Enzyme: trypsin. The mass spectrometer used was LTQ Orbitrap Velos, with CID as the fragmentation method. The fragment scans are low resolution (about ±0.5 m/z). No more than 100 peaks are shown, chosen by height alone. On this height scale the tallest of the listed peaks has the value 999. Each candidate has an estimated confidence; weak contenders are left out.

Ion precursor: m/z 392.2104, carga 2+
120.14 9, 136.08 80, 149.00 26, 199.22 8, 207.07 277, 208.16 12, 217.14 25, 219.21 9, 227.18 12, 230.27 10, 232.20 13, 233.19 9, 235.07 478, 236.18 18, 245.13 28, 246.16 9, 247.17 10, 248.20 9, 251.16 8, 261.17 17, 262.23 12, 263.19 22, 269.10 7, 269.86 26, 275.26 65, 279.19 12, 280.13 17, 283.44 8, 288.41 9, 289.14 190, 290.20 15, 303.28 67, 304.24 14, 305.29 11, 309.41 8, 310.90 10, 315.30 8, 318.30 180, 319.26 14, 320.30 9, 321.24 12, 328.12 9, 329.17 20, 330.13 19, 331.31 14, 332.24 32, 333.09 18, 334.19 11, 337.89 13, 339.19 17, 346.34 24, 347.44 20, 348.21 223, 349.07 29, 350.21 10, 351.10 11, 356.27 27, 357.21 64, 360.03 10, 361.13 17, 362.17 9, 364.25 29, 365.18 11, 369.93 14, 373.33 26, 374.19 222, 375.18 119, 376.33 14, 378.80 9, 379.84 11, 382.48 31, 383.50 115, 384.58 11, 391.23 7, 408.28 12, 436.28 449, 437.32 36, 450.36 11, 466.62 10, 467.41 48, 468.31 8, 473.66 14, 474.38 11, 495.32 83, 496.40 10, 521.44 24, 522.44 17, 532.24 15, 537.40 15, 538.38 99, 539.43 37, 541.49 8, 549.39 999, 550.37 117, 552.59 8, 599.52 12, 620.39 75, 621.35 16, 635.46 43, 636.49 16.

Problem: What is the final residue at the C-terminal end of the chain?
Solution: The residue is arginine (R).

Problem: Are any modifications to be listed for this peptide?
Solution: None to report.

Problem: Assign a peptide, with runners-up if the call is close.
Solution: YALFGGR
Assignment confidence: 99%

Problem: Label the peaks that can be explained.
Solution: 549.39 = y5+, 235.07 = b2+, 436.28 = y4+, 207.07 = a2+, 348.21 = b3+, 289.14 = y3+, 550.37 = y5+ 13C, 383.50 = precursor-H2O++, 495.32 = b4+, 620.39 = y6+, 275.26 = y5++, 437.32 = y4+ 13C, 217.14 = b2-H2O+, 621.35 = y6+ 13C, 496.40 = b4+ 13C

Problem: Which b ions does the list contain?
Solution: b2, b3 and b4.